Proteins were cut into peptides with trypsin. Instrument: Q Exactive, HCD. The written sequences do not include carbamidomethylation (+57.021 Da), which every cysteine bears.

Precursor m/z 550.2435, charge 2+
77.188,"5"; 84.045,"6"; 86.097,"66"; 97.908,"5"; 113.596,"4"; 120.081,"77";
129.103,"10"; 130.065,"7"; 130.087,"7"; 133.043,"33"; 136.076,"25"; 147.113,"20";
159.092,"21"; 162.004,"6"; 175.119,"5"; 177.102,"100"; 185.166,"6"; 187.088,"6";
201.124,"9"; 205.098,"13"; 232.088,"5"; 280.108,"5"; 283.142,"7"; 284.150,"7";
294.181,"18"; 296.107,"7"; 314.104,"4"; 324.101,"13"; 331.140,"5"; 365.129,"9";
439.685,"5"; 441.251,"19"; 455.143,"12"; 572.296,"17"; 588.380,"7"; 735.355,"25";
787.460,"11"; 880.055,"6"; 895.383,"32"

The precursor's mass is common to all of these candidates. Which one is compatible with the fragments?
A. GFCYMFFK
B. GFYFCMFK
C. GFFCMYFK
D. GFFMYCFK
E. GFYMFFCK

It's A: GFCYMFFK. Matches among the b and y ions: 8 for A, 4 for B, 4 for C, 4 for D and 3 for E.

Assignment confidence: 99%
Fragment ions: 120.081 imm(F), 129.103 y_1-H2O, 130.087 y_1-NH3, 133.043 imm(C(cam)), 136.076 imm(Y), 147.113 y_1, 177.102 a_2, 187.088 b_2-H2O, 205.098 b_2, 294.181 y_2, 296.107 int. CY-CO, 324.101 int. CY, 365.129 b_3, 439.685 y_6-NH3++, 441.251 y_3, 455.143 int. CYM, 572.296 y_4, 735.355 y_5, 895.383 y_6